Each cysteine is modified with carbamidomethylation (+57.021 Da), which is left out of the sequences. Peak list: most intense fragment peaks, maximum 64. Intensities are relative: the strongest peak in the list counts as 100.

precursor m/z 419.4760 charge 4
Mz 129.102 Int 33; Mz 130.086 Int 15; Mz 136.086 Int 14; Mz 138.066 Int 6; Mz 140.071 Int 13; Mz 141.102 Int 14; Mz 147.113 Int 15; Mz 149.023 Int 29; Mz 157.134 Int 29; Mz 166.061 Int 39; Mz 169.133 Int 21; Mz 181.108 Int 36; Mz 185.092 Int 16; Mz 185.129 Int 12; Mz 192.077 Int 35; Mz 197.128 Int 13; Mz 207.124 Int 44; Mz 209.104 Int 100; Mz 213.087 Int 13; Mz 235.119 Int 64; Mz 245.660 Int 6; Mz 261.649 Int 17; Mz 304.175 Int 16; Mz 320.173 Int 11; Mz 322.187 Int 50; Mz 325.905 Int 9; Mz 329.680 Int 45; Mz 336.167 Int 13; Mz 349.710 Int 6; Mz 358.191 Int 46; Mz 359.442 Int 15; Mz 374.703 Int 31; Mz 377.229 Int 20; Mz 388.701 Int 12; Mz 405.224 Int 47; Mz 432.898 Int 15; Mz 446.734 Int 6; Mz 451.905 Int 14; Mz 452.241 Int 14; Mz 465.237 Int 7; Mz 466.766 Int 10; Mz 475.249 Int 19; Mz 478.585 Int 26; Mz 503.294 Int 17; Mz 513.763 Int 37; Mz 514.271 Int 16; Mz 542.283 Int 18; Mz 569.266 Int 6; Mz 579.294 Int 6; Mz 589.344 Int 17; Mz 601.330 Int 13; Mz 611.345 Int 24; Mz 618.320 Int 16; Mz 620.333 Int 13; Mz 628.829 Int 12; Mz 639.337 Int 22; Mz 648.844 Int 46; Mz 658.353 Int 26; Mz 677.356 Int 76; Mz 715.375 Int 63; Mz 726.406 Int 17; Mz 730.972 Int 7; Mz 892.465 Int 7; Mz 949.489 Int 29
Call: LAHPVAHPHPDNK[GG]K
ID confidence: confident
Next best: none found
Molecular formula: C74H115N25O20
Calculated monoisotopic mass: 1673.8750 Da
From protein: Interleukin-1 receptor-associated kinase-like 2 (Irak2, Q8CFA1)
Measured neutral mass: 1673.875 Da
What each peak is:
147.113: y1
503.294: y3
618.320: y4
715.375: y5
358.191: y5++
949.489: y7
475.249: y7++
579.294: y9++
628.829: y10++
677.356: y11++
451.905: y11+++
185.129: b2
322.187: b3
589.344: b6
726.406: b7
129.102: y1-H2O
130.086: y1-NH3
304.175: b3-H2O
157.134: a2
405.224: int(AHPV)
569.266: int(PDNK[GG])
639.337: int(PVAHPH)
452.241: y11+++ M+1

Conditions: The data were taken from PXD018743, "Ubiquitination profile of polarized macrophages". The biological material was derived from Mus musculus. The sample: material: macrophages; treatment: lipopolysaccharide; extract: K-ε-GG ubiquitin remnant peptide enrichment. enzyme=trypsin. MS2 spectra: HCD, acquired on Q Exactive.